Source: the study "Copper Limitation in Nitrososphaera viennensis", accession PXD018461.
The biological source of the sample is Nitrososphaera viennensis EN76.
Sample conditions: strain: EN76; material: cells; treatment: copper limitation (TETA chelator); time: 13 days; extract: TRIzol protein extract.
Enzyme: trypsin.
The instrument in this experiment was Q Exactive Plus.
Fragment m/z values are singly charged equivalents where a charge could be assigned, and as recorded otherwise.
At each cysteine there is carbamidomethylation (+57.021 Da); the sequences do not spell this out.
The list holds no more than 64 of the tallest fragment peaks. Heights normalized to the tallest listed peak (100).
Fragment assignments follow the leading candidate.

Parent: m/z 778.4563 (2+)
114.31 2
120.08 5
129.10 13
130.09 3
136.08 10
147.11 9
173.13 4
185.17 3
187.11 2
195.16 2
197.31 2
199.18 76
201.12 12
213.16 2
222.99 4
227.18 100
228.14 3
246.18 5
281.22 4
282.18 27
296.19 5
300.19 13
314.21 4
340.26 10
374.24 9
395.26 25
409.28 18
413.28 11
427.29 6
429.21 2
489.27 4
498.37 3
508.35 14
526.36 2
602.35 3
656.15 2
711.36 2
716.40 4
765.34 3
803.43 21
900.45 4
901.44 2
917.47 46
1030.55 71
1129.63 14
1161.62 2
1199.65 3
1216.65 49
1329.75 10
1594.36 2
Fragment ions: y1 +K 147.11, y2 +V 246.18, y3 +Q 374.24, y4 +D 489.27, y5 +I 602.35, y6 +N 716.40, y7 +S 803.43, y8 +N 917.47, y9 +L 1030.55, y10 +V 1129.63, y11 +S 1216.65, y12 +I 1329.75, b2 +LL 227.18, b3 +I 340.26, b4 +S 427.29, b5 +V 526.36, y1-H2O 129.10, y1-NH3 130.09, y8-NH3 900.45, b4-H2O 409.28, b5-H2O 508.35, a2 199.18, a5 498.37, int. IS-CO 173.13, int. VL-CO 185.17, int. SV 187.11, int. IS 201.12, int. VL 213.16, int. LN 228.14, int. ISV-H2O 282.18, int. LIS-H2O 296.19, int. ISV 300.19, int. LIS 314.21, int. LISV 413.28, int. LNSN 429.21
Rank 1: LLISVLNSNIDQVK
Match confidence: secure
Modified residues: none | Theoretical neutral mass: 1554.8981 Da | Precursor mass error: -0.0 ppm | Intensity explained: 89% | Bond coverage: 12 of 13 | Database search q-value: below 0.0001 | Source protein: Uncharacterized protein (NVIE_016560, A0A060HH70) | Location: 102-115 | Organism: Nitrososphaera viennensis | Neutral mass: 1554.898 Da